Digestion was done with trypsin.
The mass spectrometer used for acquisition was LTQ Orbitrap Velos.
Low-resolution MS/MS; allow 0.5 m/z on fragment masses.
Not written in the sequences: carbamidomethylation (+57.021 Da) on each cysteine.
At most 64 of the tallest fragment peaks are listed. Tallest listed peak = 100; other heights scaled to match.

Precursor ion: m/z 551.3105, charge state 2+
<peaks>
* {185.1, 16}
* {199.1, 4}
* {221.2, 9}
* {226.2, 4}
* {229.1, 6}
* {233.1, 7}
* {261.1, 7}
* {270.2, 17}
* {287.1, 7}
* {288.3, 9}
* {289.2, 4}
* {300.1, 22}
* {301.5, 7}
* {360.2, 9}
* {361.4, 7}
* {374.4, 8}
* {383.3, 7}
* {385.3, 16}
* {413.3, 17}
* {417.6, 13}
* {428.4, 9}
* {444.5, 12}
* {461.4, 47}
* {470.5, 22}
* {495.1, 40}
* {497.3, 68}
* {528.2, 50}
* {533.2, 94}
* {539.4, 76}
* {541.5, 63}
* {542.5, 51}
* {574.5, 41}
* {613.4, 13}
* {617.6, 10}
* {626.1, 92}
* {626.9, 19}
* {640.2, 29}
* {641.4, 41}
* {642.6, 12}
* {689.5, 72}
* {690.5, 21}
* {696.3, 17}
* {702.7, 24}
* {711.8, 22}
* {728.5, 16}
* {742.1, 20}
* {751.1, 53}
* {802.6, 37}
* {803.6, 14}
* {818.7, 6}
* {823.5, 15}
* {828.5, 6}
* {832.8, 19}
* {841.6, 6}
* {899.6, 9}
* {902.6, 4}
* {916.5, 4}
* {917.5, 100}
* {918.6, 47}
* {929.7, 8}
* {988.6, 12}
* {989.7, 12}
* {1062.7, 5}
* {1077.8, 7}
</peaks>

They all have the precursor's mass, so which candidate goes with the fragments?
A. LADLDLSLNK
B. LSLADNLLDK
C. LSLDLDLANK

A, namely LADLDLSLNK. Matched b and y fragment ions: 16 for A, 4 for B and 5 for C.

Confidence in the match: 99%
Fragment assignments:
261.1: y2
374.4: y3
461.4: y4
574.5: y5
689.5: y6
802.6: y7
917.5: y8
988.6: y9
495.1: y9++
185.1: b2
300.1: b3
413.3: b4
528.2: b5
641.4: b6
728.5: b7
841.6: b8
899.6: y8-H2O
823.5: b8-H2O
385.3: a4
613.4: a6
690.5: y6 M+1
803.6: y7 M+1
918.6: y8 M+1